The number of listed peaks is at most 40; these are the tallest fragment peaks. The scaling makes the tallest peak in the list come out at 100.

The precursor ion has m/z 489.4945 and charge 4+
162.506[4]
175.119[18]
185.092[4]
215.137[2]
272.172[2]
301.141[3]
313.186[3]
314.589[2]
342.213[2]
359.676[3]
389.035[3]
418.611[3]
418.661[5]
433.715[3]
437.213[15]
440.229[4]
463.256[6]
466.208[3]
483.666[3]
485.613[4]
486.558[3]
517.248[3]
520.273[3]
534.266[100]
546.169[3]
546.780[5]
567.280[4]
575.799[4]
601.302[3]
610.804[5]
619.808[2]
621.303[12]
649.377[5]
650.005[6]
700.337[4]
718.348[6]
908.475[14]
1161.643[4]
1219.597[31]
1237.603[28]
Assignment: KNVLGHMQQGGSPSPFDR
Estimated confidence: almost certain, 98%
Also possible: n/a
Modifications: none; Formula: C83H131N27O26S; Monoisotopic mass: 1953.9479 Da; Error: +0.5 ppm; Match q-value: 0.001; Order taken from the database: K1-V3, L4-H6, M7-Q8, Q9-G11, F16-D17
Fragment ions:
534.27 y(4)
1219.60 b(12)-H2O
1237.60 b(12)
175.12 y(1)
437.21 y(3)
908.48 b(8)
621.30 y(5)
718.35 y(6)
649.38 b(6)
610.80 b(12)-NH3^2
567.28 b(11)-NH3^2
575.80 b(11)^2
185.09 int SP
700.34 y(6)-H2O
359.68 y(6)^2
517.25 y(4)-NH3
342.21 b(3)

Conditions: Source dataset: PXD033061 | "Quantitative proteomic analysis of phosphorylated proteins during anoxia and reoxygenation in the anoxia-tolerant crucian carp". Organism of origin: Carassius carassius. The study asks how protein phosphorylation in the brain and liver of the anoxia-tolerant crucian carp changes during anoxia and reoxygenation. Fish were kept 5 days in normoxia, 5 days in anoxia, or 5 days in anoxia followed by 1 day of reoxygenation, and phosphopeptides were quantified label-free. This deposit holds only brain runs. Sample details: material: brain; extract: phosphopeptides (TiO2 enrichment). For digestion, trypsin was used. Which instrument? Q Exactive.